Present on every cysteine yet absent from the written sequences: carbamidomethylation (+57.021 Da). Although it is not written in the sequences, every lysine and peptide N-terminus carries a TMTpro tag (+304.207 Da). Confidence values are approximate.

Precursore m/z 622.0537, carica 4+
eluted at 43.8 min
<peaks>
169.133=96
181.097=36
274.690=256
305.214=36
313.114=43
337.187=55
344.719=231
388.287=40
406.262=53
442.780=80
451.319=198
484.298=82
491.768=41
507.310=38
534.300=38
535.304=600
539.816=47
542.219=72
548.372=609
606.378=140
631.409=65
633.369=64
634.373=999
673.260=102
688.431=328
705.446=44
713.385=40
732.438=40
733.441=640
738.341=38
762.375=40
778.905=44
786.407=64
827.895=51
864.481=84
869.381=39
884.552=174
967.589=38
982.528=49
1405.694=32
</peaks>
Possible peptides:
#1 TEVVMN[+0.9840]SQQT[+79.9663]PVGT[+79.9663]PK (prob. 55%)
#2 TEVVMNSQ[+0.9840]QT[+79.9663]PVGT[+79.9663]PK (prob. 20%)
#3 TEVVMNSQQ[+0.9840]T[+79.9663]PVGT[+79.9663]PK (prob. 15%)
From protein: Paralemmin-1 (PALM, O75781)
Neutral mass: 2484.186 Da
Explained peaks (first sequence): 634.373 [b3] | 733.441 [b4] | 548.372 [y2] | 535.304 [b2] | 688.431 [y4-H3PO4] | 274.690 [y2++] | 344.719 [y4-H3PO4++] | 451.319 [y1] | 884.552 [y6-H3PO4] | 606.378 [a3] | 864.481 [b5] | 442.780 [y6-H3PO4++] | 631.409 [y3-H3PO4] | 786.407 [y4] | 406.262 [b1] | 827.895 [y12-H3PO4++] | 982.528 [y6] | 705.446 [a4] | 491.768 [y6++] | 762.375 [y11-H3PO4++] | 507.310 [a2] | 305.214 [tag ion] | 1405.694 [b10-H3PO4]

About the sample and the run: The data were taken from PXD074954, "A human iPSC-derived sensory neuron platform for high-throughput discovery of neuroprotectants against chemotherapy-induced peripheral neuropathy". The sample analysed here came from Homo sapiens. The study builds a human iPSC-derived sensory neuron model of paclitaxel-induced axon degeneration and screens kinase inhibitors for neuroprotection, identifying STE20 kinases (MAP4K4, MINK1, TNIK) as targets. This dataset holds the 24 high-pH reversed-phase fractions of one TMTpro 18plex phosphoproteome multiplex, in which the compared conditions are mixed within each run. SDS lysis, reduction/alkylation, methanol/chloroform precipitation, Lys-C/trypsin digestion, Fe-NTA phosphopeptide enrichment, TMTpro 18plex labelling, high-pH reversed-phase fractionation into 24 fractions, LC-MS/MS on Orbitrap Ascend. The sample: run type: fraction series; extract: Fe-NTA phosphopeptide enrichment; fraction: 9. Protease: trypsin. Spectra from Orbitrap Ascend, fragmentation method HCD.